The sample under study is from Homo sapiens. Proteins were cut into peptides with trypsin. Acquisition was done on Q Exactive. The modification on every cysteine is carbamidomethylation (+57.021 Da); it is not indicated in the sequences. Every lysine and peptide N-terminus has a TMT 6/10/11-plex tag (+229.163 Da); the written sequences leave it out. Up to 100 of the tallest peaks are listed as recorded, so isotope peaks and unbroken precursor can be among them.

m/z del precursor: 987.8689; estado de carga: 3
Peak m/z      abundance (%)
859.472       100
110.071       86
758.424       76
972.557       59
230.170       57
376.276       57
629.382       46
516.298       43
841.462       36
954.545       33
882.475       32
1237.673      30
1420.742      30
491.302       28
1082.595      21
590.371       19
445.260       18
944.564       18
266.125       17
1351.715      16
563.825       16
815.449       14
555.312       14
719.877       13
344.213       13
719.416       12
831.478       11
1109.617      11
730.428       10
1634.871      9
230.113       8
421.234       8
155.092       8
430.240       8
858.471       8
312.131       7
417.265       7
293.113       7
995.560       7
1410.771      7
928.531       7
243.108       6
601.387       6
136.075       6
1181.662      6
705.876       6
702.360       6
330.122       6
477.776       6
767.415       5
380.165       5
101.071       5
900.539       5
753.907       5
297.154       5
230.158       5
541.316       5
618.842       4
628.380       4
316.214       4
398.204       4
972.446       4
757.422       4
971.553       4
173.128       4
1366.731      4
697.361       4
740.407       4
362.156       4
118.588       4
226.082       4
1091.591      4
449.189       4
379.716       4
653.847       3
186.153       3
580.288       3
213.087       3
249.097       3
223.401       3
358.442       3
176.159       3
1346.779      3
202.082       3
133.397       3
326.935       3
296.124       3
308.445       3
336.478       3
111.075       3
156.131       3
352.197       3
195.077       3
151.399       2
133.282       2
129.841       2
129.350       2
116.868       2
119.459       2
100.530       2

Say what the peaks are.
376.28 y1 +K, 491.30 y2 +D, 590.37 y3 +V, 719.42 y4 +E, 882.48 y5 +Y, 995.56 y6 +I, 1082.60 y7 +S, 1181.66 y8 +V, 1410.77 y10 +TQ, 344.21 b1 +N, 445.26 b2 +T, 516.30 b3 +A, 629.38 b4 +L, 758.42 b5 +E, 859.47 b6 +T, 972.56 b7 +L, 1109.62 b8 +H, 555.31 b8^2, 1237.67 b9 +Q, 1351.72 b10 +N, 719.88 b11^2 +S, 740.41 b5-H2O, 841.46 b6-H2O, 954.55 b7-H2O, 1420.74 b11-H2O, 767.42 b12-H2O^2, 1634.87 b13-H2O, 417.27 a2, 601.39 a4, 730.43 a5, 831.48 a6, 944.56 a7, 202.08 int. NS, 230.11 int. TQ, 243.11 int. QN, 266.13 int. HQ, 293.11 int. YE, 352.20 int. TLH, 380.17 int. HQN, 101.07 Imm-Q, 110.07 Imm-H, 136.08 Imm-Y, 230.17 whole tag, 111.08 Imm-H isotope

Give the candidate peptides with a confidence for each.
NTALETLHQNSITQVSIYEVDK
Chance of being right: 99%

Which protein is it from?
Actin-related protein 2/3 complex subunit 1A (ARPC1A, Q92747), residues 316 to 337.

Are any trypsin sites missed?
Zero.

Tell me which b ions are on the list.
b1, b2, b3, b4, b5, b6, b7, b8, b9, b10 and b11.

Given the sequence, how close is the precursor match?
The calculated m/z is 987.8693, so the error is -0.4 ppm.